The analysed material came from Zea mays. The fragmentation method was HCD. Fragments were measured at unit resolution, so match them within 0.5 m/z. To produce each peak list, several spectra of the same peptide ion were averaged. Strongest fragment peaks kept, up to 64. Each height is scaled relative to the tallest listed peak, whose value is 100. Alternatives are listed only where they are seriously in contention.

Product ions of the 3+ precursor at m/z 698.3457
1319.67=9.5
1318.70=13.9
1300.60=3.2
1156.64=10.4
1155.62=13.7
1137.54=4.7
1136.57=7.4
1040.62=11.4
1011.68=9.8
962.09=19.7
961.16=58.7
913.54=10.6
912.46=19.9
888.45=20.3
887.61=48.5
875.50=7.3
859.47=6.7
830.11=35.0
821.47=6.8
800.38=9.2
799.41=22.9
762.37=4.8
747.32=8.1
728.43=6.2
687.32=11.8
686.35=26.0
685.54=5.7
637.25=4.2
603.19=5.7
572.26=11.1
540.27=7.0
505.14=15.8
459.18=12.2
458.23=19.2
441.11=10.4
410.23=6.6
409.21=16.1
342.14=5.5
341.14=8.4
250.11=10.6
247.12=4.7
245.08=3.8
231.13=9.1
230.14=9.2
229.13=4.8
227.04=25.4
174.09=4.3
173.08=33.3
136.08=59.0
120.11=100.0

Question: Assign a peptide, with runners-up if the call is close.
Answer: ATFDNPEYDKLINYYVK
ID confidence: near certain

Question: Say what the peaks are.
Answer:
  120.11 imm. F
  136.08 imm. Y
  173.08 b2
  229.13 y2-NH3
  409.21 y3
  572.26 y4
  686.35 y5
  687.32 y5+i
  747.32 a7
  799.41 y6
  800.38 y6+i
  830.11 y13(2+)
  887.61 y14(2+)
  912.46 y7
  913.54 y7+i
  961.16 y15(2+)
  1011.68 y16(2+)
  1040.62 y8
  1155.62 y9
  1156.64 y9+i
  1300.60 y10-H2O
  1318.70 y10
  1319.67 y10+i

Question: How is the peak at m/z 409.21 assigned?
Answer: Ion y3 is the peak at m/z 409.21: the last 3 residues (YVK), charge 1+.

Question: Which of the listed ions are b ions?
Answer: b2.